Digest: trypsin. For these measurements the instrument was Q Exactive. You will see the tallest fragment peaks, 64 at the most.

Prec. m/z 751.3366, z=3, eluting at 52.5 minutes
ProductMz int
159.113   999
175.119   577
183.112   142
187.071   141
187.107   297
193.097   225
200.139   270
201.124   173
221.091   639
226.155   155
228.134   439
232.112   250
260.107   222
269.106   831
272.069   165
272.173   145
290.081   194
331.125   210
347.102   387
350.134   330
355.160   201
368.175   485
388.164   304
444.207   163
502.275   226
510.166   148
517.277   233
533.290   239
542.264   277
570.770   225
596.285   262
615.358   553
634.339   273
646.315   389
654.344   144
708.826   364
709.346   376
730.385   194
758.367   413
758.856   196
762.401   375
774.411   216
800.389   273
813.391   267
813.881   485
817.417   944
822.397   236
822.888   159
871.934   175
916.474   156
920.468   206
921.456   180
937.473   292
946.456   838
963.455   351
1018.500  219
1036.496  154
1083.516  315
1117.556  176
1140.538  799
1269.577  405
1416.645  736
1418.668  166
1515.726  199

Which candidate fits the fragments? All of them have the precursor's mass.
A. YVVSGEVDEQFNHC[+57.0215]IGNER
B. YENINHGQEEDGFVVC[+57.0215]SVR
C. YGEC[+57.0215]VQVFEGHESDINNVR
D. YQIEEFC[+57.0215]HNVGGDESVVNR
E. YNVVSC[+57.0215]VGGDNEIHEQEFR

C. The number of matched b and y ions is 1 for A, 1 for B, 20 for C, 1 for D and 2 for E.

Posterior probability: 0.99
Fragment assignments: 817.42 y7 | 946.46 y8 | 1140.54 y10 | 1416.65 y12 | 221.09 b2 | 175.12 y1 | 615.36 y5 | 813.88 y14-NH3++ | 228.13 int VQ | 758.37 y13++ | 1269.58 y11 | 347.10 int GEC[+57.0215] | 708.83 y12++ | 350.13 b3 | 1083.52 y9 | 388.16 int C[+57.0215]VQ | 542.26 y9++ | 800.39 y7-NH3 | 200.14 int VQ-CO | 813.39 y14-H2O++ | 232.11 int C[+57.0215]V-CO | 822.40 y14++ | 502.28 y4 | 570.77 y10++ | 193.10 a2 | 260.11 int C[+57.0215]V | 1515.73 y13 | 290.08 int EC[+57.0215] | 730.39 y6 | 871.93 y15++ | 272.07 int EC[+57.0215]-H2O | 510.17 b4 | 187.07 int GE